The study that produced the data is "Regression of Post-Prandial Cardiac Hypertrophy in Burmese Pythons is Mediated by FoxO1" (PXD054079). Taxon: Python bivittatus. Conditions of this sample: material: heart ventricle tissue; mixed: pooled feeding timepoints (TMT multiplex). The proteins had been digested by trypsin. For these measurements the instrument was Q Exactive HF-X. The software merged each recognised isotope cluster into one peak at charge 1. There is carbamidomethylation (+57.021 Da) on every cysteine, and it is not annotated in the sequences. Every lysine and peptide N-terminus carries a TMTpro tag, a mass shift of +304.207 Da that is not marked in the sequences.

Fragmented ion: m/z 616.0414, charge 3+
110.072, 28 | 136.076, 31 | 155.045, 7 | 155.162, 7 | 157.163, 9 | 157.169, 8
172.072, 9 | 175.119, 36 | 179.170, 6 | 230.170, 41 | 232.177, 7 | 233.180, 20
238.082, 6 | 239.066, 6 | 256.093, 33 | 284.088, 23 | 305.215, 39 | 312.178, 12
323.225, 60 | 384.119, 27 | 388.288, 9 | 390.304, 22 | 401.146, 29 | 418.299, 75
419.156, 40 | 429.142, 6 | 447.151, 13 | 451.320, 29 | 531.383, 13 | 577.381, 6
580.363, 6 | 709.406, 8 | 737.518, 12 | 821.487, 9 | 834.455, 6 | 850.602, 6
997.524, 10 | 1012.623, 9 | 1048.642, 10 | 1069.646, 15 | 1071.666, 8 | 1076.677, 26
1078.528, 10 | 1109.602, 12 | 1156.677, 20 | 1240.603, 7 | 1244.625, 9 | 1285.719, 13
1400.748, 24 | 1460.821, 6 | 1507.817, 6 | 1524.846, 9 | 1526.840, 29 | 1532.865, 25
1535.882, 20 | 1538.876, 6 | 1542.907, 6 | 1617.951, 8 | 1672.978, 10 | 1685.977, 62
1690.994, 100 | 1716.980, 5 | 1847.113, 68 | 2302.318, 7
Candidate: KIGTEEEK
Conf.: 90%
Formula: C63[13C]21H143N13[15N]6O25
Mass error: -0.3 ppm
Bond coverage: 5 of 7
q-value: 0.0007
From protein: Eukaryotic translation initiation factor 3 subunit C (LOC103050361, A0A9F2KTP4)
Protein positions: 259-266
Measured neutral mass: 1845.102 Da
Order not shown by the fragments: G3-E5
Ion assignments:
* 451.320 = y1
* 580.363 = y2
* 709.406 = y3
* 1109.602 = y7
* 737.518 = b1
* 850.602 = b2
* 305.215 = cleaved tag